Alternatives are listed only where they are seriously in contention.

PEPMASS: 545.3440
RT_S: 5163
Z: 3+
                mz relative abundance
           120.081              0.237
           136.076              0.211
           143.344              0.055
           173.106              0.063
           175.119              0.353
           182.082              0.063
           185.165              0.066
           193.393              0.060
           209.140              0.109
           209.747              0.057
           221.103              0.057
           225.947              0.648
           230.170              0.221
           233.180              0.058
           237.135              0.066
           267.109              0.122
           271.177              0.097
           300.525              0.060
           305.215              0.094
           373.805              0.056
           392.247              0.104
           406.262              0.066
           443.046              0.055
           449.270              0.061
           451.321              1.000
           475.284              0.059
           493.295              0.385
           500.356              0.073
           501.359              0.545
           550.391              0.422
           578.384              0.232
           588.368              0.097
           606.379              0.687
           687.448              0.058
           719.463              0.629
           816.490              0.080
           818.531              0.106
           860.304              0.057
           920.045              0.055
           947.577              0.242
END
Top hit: (+304.21)-STILVEHVK(+304.21) - 99%
Mods: a TMTpro tag on the N-terminus and a TMTpro tag on K9
Molecular formula: C62[13C]14H130N14[15N]4O20
Calculated monoisotopic mass: 1633.0060 Da
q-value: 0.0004
From protein: Zinc finger protein 483 (Zfp483, A6KDV6)
Species: Rattus norvegicus
Measured neutral mass: 1633.010 Da
Peak labels: y1 451.321; y2 550.391; y3 687.448; y4 816.490; b1 392.247; b2 493.295; b3 606.379; b4 719.463; b5 818.531; b6 947.577; b2-H2O 475.284; b3-H2O 588.368; a3 578.384; HV-CO internal 209.140; HV internal 237.135; EH internal 267.109; tag ion 305.215

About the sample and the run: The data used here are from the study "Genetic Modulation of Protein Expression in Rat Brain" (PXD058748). Species of origin: Rattus norvegicus. Sample details: material: whole brain. For digestion, trypsin was used. Which instrument and fragmentation? Orbitrap Fusion and HCD.